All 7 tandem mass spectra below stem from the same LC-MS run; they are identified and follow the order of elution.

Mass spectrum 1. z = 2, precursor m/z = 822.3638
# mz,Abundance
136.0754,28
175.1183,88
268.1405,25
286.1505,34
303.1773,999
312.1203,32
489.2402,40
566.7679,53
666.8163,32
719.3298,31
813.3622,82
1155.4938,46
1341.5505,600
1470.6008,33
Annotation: [(303.1773, "y2"), (1341.5505, "b12"), (175.1183, "y1"), (813.3622, "prec-H2O^2+"), (566.7679, "y9^2+"), (1155.4938, "b10"), (489.2402, "y4"), (286.1505, "y2-NH3"), (666.8163, "y11^2+"), (312.1203, "b3"), (719.3298, "y6")]
Ranking:
1. [Gln->pyro-Glu]-QAEAERQETEADQR, 90%

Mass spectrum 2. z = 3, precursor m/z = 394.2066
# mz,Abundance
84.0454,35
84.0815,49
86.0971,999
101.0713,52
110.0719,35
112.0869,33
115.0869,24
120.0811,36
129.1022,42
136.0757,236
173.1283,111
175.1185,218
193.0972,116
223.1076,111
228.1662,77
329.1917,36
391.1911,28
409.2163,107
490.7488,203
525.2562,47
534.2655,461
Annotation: [(86.0971, "imm. L/I"), (534.2655, "y10^2+"), (136.0757, "imm. Y"), (175.1185, "y1"), (490.7488, "y9^2+"), (173.1283, "a2"), (409.2163, "y8^2+"), (525.2562, "y10-H2O^2+"), (112.0869, "imm. R-NH3")]
Ranking:
1. ISYGGRGDISR, 90%

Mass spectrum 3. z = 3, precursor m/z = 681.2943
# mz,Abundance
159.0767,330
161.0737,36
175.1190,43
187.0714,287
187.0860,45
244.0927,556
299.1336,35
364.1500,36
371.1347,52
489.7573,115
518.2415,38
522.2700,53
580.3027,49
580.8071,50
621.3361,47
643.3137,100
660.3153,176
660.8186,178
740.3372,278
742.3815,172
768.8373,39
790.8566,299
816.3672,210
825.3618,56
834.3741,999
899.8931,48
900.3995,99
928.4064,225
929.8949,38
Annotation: [(834.3741, "y15^2+"), (244.0927, "b3"), (159.0767, "a2"), (790.8566, "y14^2+"), (187.0714, "b2"), (740.3372, "y13^2+"), (928.4064, "y17^2+"), (660.8186, "y12^2+ 13C"), (660.3153, "y12^2+"), (900.3995, "y16^2+ 13C"), (825.3618, "y15-H2O^2+"), (580.8071, "y11^2+ 13C"), (580.3027, "y11^2+"), (899.8931, "y16^2+"), (175.1190, "y1")]
Ranking:
1. DAGMSTC[Carbamidomethyl]C[Carbamidomethyl]GGIVGMGEQRR, 90%

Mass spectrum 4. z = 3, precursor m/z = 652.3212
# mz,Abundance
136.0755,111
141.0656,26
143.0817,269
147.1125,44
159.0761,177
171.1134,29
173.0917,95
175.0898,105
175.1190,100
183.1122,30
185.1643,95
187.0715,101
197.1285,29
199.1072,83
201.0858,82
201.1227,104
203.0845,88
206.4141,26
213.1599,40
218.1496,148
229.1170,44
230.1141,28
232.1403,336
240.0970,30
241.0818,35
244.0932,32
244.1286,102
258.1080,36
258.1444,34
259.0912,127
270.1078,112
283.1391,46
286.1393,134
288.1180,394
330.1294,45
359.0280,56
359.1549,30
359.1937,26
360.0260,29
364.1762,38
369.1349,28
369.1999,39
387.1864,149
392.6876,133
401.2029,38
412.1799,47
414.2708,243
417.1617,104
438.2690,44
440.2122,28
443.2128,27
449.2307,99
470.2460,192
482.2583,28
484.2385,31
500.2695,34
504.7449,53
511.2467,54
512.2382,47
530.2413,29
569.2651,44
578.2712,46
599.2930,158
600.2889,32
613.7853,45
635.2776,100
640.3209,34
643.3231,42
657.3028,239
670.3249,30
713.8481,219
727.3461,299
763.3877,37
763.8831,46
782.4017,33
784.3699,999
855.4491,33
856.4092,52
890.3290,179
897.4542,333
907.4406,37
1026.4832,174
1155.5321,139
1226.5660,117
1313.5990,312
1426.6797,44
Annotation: [(784.3699, "y8"), (288.1180, "internal TGE"), (232.1403, "y2"), (897.4542, "y9"), (1313.5990, "y13"), (727.3461, "y7"), (143.0817, "b2"), (657.3028, "y13^2+"), (713.8481, "y14^2+"), (470.2460, "y4"), (159.0761, "internal TG"), (1026.4832, "y10"), (599.2930, "y5"), (387.1864, "internal TGEV"), (1155.5321, "y11"), (286.1393, "internal GEV"), (392.6876, "y8^2+"), (259.0912, "internal EE"), (1226.5660, "y12"), (270.1078, "internal TGE-H2O"), (417.1617, "internal SAEE"), (201.1227, "internal IS"), (244.1286, "b3"), (187.0715, "internal GE"), (175.1190, "y1"), (449.2307, "y9^2+"), (173.0917, "internal AT"), (185.1643, "internal VI-CO"), (201.0858, "internal AE"), (511.2467, "b6-H2O"), (504.7449, "y10-H2O^2+"), (856.4092, "y17^2+"), (412.1799, "b5-H2O"), (763.8831, "y15^2+ 13C"), (578.2712, "y11^2+"), (283.1391, "b4-H2O"), (613.7853, "y12^2+"), (330.1294, "internal AEE"), (1426.6797, "y14"), (569.2651, "y11-H2O^2+"), (229.1170, "internal EV"), (213.1599, "internal VI"), (369.1999, "y3"), (401.2029, "internal ISAE"), (364.1762, "y7^2+"), (763.3877, "y15^2+"), (258.1080, "internal GAE"), (241.0818, "internal EE-H2O"), (782.4017, "b9-H2O"), (240.0970, "internal GAE-H2O"), (183.1122, "internal IS-H2O"), (359.1549, "internal ATGE"), (670.3249, "y6"), (171.1134, "internal LG"), (230.1141, "internal ATG"), (443.2128, "internal AEEL"), (141.0656, "internal TG-H2O")]
Ranking:
1. AATGEVISAEELGGAETHGR, 99%

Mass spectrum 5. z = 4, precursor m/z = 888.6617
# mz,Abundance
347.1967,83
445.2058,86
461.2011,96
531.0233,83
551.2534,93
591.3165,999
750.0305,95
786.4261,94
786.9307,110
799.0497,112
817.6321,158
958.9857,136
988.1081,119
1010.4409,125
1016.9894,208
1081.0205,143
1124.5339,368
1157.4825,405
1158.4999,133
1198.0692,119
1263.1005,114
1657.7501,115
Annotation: [(591.3165, "y5"), (1157.4825, "b12"), (1124.5339, "y20^2+"), (1081.0205, "y19^2+"), (958.9857, "y17^2+"), (1010.4409, "b11-H2O"), (1198.0692, "y21^2+"), (799.0497, "y21^3+"), (786.9307, "y14^2+ 13C"), (750.0305, "y20^3+"), (786.4261, "y14^2+"), (551.2534, "b6"), (445.2058, "internal PFAE"), (347.1967, "y3")]
Ranking:
1. DGIHGATMSSAEFSEDSEEKRPTVQVGDPFAEK, 90%

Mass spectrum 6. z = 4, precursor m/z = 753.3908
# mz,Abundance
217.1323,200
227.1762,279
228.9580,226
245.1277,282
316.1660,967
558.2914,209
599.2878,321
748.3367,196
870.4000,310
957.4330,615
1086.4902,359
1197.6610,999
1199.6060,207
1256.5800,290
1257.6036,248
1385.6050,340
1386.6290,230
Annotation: [(1197.6610, "b10"), (316.1660, "internal PFA"), (957.4330, "y9"), (1086.4902, "y10"), (1385.6050, "y13"), (599.2878, "y5"), (870.4000, "y8"), (1256.5800, "y12"), (245.1277, "internal PF"), (227.1762, "b2"), (558.2914, "internal PFAIE"), (217.1323, "internal PF-CO")]
Ranking:
1. ILC[Carbamidomethyl]VLDREVVPFAIEGIESGDVTEGHR, 90%

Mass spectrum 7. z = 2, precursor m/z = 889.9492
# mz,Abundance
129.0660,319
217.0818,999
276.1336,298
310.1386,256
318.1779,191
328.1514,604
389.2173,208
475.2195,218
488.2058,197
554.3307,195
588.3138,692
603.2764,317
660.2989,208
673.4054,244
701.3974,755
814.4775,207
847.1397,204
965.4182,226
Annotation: [(217.0818, "y2-H2O"), (701.3974, "b8"), (588.3138, "b7"), (328.1514, "internal PTE"), (129.0660, "internal GA"), (603.2764, "internal PTEFQ"), (276.1336, "internal FQ"), (310.1386, "internal PTE-H2O"), (673.4054, "a8"), (965.4182, "y9"), (475.2195, "internal PTEF"), (389.2173, "b4"), (660.2989, "internal PTEFQG"), (814.4775, "b9"), (318.1779, "b3")]
Ranking:
1. LFGAAGALLPTEFQGAES, 90%

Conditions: The sample was obtained from Caulobacter vibrioides. Sample details: strain: NA1000 derivative; material: cells; extract: anti-FLAG co-immunoprecipitation after formaldehyde crosslinking. Protease: trypsin. The instrument in this experiment was Q Exactive Plus; ions were fragmented by HCD.